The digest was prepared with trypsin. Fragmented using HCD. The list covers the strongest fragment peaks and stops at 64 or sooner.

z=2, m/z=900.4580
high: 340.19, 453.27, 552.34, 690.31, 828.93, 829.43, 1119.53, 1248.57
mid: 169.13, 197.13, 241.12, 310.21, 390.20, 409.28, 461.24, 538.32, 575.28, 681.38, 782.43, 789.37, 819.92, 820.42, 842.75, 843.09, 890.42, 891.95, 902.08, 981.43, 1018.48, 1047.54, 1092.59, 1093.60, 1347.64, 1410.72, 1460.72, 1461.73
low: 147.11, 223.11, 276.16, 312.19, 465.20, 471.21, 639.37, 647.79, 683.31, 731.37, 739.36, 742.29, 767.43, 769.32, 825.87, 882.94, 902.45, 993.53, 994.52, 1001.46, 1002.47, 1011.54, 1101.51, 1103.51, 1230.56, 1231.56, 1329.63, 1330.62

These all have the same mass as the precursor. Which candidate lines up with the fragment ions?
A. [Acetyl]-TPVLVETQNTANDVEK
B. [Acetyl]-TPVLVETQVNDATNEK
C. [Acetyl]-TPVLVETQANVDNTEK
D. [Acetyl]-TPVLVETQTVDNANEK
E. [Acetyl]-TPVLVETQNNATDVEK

Answer: D
b and y ions matched in the spectrum: 15 for A, 17 for B, 15 for C, 22 for D and 15 for E.

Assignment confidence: 0.99
Fragment matches: 147.11 [y1], 276.16 [y2], 390.20 [y3], 461.24 [y4], 575.28 [y5], 690.31 [y6], 789.37 [y7], 890.42 [y8], 1018.48 [y9], 1119.53 [y10], 1248.57 [y11], 1347.64 [y12], 1460.72 [y13], 828.93 [y15^2+], 241.12 [b2], 340.19 [b3], 453.27 [b4], 552.34 [b5], 681.38 [b6], 782.43 [b7], 1011.54 [b9], 1410.72 [b13], 1001.46 [y9-NH3], 1101.51 [y10-H2O], 1230.56 [y11-H2O], 1329.63 [y12-H2O], 1330.62 [y12-NH3], 819.92 [y15-H2O^2+], 223.11 [b2-H2O], 993.53 [b9-H2O], 1092.59 [b10-H2O], 312.19 [a3], 891.95 [precursor-NH3^2+], 169.13 [int(PV-CO)], 197.13 [int(PV)], 310.21 [int(PVL)], 409.28 [int(PVLV)], 538.32 [int(PVLVE)], 639.37 [int(PVLVET)], 829.43 [y15^2+ iso1], 1002.47 [y9-NH3 iso1], 1093.60 [b10-H2O iso1], 1231.56 [y11-H2O iso1], 1461.73 [y13 iso1]